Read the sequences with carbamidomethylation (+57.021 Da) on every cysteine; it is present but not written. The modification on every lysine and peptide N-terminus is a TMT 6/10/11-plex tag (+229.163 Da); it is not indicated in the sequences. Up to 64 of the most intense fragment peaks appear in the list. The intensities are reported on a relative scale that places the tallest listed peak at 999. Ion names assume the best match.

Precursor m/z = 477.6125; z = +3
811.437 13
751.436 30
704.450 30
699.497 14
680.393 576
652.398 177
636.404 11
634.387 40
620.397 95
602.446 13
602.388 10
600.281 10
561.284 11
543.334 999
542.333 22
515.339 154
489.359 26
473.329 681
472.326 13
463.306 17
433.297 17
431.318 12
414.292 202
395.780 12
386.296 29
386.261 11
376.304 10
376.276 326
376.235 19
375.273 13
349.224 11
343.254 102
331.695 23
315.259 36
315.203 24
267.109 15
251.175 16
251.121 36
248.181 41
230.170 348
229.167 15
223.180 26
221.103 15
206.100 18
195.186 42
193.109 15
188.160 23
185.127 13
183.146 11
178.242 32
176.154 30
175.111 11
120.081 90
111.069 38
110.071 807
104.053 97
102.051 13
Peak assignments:
543.334 b3
110.071 H immonium
473.329 y2
680.393 b4
230.170 intact tag
376.276 y1
414.292 b2
652.398 a4
515.339 a3
343.254 b1
104.053 M immonium
620.397 y3
120.081 F immonium
315.259 a1
751.436 y4
386.296 a2
331.695 b4-H2O++
267.109 int(EH)
811.437 b5
602.388 y3-H2O
First choice: LAEHMFPK 0.99
PTMs: only the fixed ones
Formula: C61[13C]8H109N13[15N]2O15S
Precursor mass error: -0.0 ppm
Matched intensity: 87%
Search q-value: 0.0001
Source protein: Armadillo repeat-containing X-linked protein 3 (ARMCX3, Q9UH62)
Position in protein: 369-376
Protein's organism: Homo sapiens
Measured neutral mass: 1429.816 Da

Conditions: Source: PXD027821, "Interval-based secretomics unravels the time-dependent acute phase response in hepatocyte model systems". The origin of the sample is Homo sapiens. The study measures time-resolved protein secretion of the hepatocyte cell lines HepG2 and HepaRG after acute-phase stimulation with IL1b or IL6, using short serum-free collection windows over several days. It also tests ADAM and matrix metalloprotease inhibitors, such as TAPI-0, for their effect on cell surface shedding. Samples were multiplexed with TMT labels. Conditions of this sample: material: secretome (cell culture supernatant). Proteolytic enzyme: trypsin. For these measurements the instrument was Q Exactive.